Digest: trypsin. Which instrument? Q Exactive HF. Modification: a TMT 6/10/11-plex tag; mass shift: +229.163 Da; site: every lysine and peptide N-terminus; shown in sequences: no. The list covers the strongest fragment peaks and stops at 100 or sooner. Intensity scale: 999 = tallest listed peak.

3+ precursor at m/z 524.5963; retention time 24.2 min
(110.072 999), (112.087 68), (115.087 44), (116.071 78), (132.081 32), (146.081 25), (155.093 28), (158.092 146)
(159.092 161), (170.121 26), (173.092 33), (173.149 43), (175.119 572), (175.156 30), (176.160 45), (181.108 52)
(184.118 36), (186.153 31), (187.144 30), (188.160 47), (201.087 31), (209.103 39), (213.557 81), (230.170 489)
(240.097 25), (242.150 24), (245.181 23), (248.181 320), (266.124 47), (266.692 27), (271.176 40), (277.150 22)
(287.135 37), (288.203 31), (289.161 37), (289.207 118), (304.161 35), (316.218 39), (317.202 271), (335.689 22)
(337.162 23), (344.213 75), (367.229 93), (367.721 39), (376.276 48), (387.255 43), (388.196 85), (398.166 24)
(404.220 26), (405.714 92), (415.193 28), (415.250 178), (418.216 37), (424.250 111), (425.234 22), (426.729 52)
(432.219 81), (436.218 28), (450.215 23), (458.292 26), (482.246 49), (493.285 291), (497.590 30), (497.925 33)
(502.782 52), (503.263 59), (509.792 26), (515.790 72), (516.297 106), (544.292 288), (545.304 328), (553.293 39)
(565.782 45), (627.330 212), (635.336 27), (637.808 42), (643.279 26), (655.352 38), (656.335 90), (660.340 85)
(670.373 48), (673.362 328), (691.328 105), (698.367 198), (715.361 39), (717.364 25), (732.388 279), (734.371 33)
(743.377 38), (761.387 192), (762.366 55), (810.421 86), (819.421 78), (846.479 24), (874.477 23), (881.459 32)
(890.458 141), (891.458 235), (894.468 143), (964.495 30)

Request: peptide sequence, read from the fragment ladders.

The precursor, m/z 524.5963 with charge state 3+, has neutral mass 1570.767 Da.

Start at 19.018 (water plus a proton) and follow the y series from the C-terminus:
y1 175.119: +156.101 = R
y2 304.161: +129.042 = E
y3 432.219: +128.058 = Q
y4 545.304: +113.085 = L/I
y5 673.362: +128.058 = Q
y6 810.421: +137.059 = H
y7 881.459: +71.038 = A
Delta (MH+ - last y): 690.32 = a stretch of undetermined residues

b ladder (N-terminus first), start = proton (1.007):
b1 344.213: +343.206 = N with the terminal +229.16
b2 415.250: +71.037 = A
b3 544.292: +129.042 = E
b4 691.328: +147.036 = M(+15.99)
b5 762.366: +71.038 = A

The peptide NAEM[Oxidation]AHQLQER is the match, with a theoretical mass of 1570.772 Da. The ladders do not distinguish L from I.

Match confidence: secure
Fragment matches: imm(H) 110.07; y1 175.12; cleaved tag 230.17; y5 673.36; y4 545.30; b3 544.29; b4-CH4SO 627.33; b5-CH4SO 698.37; b2 415.25; y1-NH3 158.09; a3 516.30; b4 691.33; y6^2 405.71; y5-NH3 656.34; y6 810.42; y3 432.22; b1 344.21; imm(R-NH3) 112.09; precursor-CH4SO^3 503.26; b5 762.37; internal-AH-CO 181.11; internal-HQ 266.12; a2 387.26; internal-AH 209.10; a1 316.22; y5-H2O 655.35; y2-NH3 287.14; y2 304.16; internal-AE-CO 173.09; a5 734.37; y7 881.46; internal-AE 201.09; y8-CH4SO 964.50; y3-NH3 415.19; internal-QL 242.15; b6^2 450.22; internal-AHQ 337.16